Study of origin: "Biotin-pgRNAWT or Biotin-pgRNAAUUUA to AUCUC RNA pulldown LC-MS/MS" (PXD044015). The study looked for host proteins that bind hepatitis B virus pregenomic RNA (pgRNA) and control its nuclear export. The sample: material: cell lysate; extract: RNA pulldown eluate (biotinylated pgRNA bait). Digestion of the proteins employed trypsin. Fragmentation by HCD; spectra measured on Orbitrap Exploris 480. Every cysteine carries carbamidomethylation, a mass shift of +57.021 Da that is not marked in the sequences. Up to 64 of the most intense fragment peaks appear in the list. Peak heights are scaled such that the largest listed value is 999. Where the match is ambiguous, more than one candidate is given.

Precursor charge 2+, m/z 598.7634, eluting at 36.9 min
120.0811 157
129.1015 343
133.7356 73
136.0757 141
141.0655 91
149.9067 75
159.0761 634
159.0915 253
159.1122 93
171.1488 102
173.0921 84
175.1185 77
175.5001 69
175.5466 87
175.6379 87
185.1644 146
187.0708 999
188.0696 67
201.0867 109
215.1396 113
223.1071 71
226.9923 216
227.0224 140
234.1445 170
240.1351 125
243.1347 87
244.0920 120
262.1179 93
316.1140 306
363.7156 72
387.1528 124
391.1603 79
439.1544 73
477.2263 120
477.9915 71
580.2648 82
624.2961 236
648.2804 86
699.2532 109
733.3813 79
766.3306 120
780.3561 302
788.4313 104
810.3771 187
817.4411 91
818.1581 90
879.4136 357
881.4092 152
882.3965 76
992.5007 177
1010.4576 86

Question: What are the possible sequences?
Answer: {"DAEAWFNEKS": 0.99}

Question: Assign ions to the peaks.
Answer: 120.0811 -> immonium F, 159.0761 -> a2, 159.0915 -> immonium W, 173.0921 -> AE-CO internal, 187.0708 -> b2, 201.0867 -> AE internal, 234.1445 -> y2, 244.0920 -> NE internal, 262.1179 -> FN internal, 316.1140 -> b3, 387.1528 -> b4, 391.1603 -> FNE internal, 477.2263 -> y4, 624.2961 -> y5, 810.3771 -> y6, 881.4092 -> y7, 1010.4576 -> y8

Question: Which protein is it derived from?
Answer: Keratin, type I cytoskeletal 25 (KRT25, Q7Z3Z0), residues 269 to 278 (other genes whose proteins hold it: 3).

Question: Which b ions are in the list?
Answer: b2, b3 and b4.

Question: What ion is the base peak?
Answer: The ion observed at m/z 187.0708 is b2. It represents the first 2 residues (DA), charge 1+.